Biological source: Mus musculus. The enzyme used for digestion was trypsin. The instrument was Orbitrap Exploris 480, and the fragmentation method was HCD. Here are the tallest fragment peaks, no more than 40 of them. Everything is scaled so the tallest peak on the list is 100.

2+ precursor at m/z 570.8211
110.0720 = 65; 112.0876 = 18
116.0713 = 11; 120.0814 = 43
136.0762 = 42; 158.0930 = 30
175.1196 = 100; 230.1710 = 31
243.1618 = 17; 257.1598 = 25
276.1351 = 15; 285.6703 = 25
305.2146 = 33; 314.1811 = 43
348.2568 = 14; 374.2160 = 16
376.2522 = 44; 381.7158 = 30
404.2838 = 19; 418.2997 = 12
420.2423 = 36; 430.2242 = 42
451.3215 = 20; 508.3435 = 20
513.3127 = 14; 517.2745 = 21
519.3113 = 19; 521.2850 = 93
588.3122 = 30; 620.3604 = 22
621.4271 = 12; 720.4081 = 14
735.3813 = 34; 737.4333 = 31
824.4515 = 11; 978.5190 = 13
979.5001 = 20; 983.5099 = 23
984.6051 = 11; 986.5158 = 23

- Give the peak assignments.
  175.12: y1 | 374.22: y4 | 521.29: y5 | 418.30: b1 | 620.36: b3 | 824.45: b5 | 158.09: y1-17 | 276.14: internal FGA | 112.09: imm R-17 | 120.08: imm F | 305.21: whole tag

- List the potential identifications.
  [+304.2071]-LSDFGAAR - very strong

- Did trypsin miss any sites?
  Zero missed sites.